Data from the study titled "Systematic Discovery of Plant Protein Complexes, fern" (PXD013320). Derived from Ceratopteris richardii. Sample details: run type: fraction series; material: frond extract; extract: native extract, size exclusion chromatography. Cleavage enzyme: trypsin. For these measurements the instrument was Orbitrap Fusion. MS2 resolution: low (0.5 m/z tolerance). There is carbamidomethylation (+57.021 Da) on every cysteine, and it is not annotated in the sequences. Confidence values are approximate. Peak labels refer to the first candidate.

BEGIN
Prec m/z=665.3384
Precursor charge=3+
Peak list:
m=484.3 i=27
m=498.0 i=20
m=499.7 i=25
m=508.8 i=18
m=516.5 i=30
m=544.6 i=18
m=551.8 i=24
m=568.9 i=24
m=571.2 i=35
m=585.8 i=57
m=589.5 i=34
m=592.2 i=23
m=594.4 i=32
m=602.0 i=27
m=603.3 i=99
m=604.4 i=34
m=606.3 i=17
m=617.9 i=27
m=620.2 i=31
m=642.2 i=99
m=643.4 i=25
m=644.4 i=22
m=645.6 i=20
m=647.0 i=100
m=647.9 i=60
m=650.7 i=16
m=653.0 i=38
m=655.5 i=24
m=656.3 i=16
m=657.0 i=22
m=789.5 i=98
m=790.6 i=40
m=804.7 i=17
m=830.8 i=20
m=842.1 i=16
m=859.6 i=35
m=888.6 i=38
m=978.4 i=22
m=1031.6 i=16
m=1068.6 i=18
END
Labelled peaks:
484.3,y4
789.5,y7
888.6,y8
508.8,y9^2+
544.6,y10^2+
859.6,y16^2+
978.4,b9
603.3,b11^2+
804.7,b15^2+
790.6,y7 iso1
Ranking:
1. FEDDKQGSAQVFASPLVR - 0.99
Modifications: none | Monoisotopic mass: 1992.9905 Da | Share of listed intensity explained: 30% | Order not fixed by the main ion series: F1-E2, D3-S8, F12-S14, L16-R18